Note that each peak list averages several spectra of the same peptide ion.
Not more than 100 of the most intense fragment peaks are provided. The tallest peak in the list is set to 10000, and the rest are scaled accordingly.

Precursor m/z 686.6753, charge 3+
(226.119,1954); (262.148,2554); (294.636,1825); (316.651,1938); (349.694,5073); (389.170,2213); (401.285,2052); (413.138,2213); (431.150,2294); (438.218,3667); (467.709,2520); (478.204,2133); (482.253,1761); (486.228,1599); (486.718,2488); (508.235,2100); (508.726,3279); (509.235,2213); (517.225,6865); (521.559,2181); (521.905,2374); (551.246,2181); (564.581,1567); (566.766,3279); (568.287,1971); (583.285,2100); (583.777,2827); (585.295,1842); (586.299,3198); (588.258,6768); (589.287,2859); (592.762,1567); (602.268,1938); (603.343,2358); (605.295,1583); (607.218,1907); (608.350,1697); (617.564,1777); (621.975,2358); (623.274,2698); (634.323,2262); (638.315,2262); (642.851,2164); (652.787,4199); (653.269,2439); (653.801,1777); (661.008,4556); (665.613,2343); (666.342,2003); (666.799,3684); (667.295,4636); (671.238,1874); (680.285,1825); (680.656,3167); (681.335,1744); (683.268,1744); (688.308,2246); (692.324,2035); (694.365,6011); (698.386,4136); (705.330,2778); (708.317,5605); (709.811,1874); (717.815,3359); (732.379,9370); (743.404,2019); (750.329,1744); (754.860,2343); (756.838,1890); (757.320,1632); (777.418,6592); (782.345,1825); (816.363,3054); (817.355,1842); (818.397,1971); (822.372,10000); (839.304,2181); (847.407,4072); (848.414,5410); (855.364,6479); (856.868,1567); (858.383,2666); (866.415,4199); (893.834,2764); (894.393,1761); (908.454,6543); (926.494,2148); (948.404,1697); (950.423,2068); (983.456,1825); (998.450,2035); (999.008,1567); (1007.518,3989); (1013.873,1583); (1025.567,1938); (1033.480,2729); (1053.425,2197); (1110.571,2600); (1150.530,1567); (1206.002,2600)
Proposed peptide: QHAVDVDGAGTVMTFWVPK, probability 0.90
Calculated mass: 2057.0040 Da | Matched intensity: 21% | Bonds covered: 8 of 18
Peak identities:
  316.651 b6-18^2
  517.225 b11-18^2
  551.246 b5
  566.766 b12-18^2
  583.285 y10^2
  583.777 y10^2 M+1
  638.315 y12-18^2
  680.656 precursor-18^3
  756.838 b15-17^2
  777.418 y6
  822.372 b8
  858.383 b16^2
  908.454 y7
  950.423 b10
  1007.518 y8
  1150.530 b12

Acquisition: This sample is of Zea mays origin. Fragment ions were generated by CID.